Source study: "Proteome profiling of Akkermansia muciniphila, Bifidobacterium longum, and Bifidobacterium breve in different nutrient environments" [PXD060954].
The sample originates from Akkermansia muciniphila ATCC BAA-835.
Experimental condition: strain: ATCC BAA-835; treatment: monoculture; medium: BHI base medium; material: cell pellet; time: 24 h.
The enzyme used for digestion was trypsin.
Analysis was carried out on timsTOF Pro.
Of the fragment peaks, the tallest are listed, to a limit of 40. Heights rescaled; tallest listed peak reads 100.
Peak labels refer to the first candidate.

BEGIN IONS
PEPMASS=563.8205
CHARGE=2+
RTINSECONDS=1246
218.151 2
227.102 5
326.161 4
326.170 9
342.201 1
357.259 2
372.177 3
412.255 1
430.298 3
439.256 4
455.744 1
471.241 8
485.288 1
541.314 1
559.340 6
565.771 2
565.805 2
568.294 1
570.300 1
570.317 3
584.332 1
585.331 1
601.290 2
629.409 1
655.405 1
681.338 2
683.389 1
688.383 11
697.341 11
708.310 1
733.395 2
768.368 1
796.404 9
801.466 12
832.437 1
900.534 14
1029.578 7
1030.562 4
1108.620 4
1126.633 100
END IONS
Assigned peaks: 218.151 y2, 430.298 y4, 559.340 y5, 688.383 y6, 801.466 y7, 900.534 y8, 1029.578 y9, 227.102 b2, 326.170 b3, 439.256 b4, 568.294 b5, 697.341 b6, 796.404 b7, 1126.633 precursor, 342.201 int. EVL, 372.177 int. LEE, 471.241 int. EVLE
Putative peptide: PEVLEEVIAK, very strong, 99%
Modifications: none | Elemental formula: C51H87N11O17 | Calculated mass: 1125.6281 Da | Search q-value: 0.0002 | Taxon: Akkermansia muciniphila | Peptide ends: one end was not made by the enzyme